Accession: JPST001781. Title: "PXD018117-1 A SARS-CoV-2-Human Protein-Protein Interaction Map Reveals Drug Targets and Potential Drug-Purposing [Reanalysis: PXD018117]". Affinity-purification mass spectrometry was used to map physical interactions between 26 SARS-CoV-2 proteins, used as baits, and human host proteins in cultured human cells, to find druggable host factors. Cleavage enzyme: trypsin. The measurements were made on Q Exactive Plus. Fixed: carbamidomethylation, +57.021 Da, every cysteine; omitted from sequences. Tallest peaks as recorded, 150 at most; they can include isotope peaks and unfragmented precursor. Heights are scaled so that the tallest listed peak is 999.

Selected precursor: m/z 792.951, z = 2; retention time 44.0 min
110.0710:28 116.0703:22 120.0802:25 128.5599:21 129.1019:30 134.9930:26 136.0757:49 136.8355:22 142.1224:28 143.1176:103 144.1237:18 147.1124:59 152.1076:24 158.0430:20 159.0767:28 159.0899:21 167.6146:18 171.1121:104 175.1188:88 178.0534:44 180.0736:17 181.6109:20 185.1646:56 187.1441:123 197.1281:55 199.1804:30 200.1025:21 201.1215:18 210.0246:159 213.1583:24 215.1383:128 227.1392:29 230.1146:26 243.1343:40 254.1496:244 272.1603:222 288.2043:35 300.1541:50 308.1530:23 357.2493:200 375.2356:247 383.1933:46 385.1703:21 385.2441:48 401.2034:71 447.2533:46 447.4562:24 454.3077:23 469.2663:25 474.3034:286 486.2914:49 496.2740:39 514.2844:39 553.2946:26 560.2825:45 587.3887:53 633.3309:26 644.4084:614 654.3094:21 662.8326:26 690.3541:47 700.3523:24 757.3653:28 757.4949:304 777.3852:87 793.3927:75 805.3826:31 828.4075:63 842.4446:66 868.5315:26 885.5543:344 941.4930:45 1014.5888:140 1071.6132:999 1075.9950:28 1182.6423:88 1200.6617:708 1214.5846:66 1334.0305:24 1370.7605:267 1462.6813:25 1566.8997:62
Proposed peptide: LTGLEGEQLGIVSLR - confident, 99%
Modified residues: none; Bonds covered: 13 of 14; Order taken from the database: L1-T2
Marked peaks: 175.1188 y1, 288.2043 y2, 375.2356 y3, 474.3034 y4, 587.3887 y5, 644.4084 y6, 757.4949 y7, 885.5543 y8, 1014.5888 y9, 1071.6132 y10, 1200.6617 y11, 1370.7605 y13, 215.1383 b2, 272.1603 b3, 385.2441 b4, 514.2844 b5, 700.3523 b7, 828.4075 b8, 941.4930 b9, 868.5315 y8-NH3, 1182.6423 y11-H2O, 197.1281 b2-H2O, 254.1496 b3-H2O, 496.2740 b5-H2O, 553.2946 b6-H2O, 187.1441 a2, 357.2493 a4, 486.2914 a5, 143.1176 int(GL-CO), 159.0767 int(TG), 171.1121 int(GL), 185.1646 int(IV-CO), 201.1215 int(SL), 213.1583 int(IV), 243.1343 int(LE), 300.1541 int(GLE), 401.2034 int(TGLE)